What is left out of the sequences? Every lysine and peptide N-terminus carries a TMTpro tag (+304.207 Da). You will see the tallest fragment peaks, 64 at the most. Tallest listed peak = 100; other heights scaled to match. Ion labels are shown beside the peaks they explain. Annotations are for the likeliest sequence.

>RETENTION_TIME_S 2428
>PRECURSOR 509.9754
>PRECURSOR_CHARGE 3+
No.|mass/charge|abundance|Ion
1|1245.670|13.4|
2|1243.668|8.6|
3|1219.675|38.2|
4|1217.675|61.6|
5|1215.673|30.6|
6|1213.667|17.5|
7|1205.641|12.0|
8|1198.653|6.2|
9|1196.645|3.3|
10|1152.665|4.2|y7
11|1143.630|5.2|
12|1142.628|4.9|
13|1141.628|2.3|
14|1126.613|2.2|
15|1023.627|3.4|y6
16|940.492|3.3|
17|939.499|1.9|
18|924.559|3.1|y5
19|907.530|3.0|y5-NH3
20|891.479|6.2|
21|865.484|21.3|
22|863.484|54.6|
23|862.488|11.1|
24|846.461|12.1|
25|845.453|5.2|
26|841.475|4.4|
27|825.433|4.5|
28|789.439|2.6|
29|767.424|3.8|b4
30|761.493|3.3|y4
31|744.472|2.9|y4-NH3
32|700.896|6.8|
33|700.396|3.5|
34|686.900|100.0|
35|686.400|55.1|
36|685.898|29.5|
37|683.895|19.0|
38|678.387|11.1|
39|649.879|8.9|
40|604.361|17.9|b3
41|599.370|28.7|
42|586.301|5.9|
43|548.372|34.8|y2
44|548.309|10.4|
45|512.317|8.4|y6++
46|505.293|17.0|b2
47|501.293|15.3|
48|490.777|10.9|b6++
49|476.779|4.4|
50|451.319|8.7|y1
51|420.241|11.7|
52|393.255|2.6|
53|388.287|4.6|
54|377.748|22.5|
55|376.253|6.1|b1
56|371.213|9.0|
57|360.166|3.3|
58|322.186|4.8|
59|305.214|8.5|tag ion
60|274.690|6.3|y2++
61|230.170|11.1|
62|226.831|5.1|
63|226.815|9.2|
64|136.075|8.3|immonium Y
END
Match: AEVYGRPK (very high, 99%)
Mods: only the fixed ones
Formula: C57[13C]14H116N14[15N]4O18
Monoisotopic mass: 1526.9066 Da
Explained intensity: 17%
Cleavages seen: 6 of 7
Precursor neutral mass: 1526.904 Da
Order not shown by the fragments: G5-R6

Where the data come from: The digestion used trypsin. The experiment used Orbitrap Fusion Lumos as its mass spectrometer.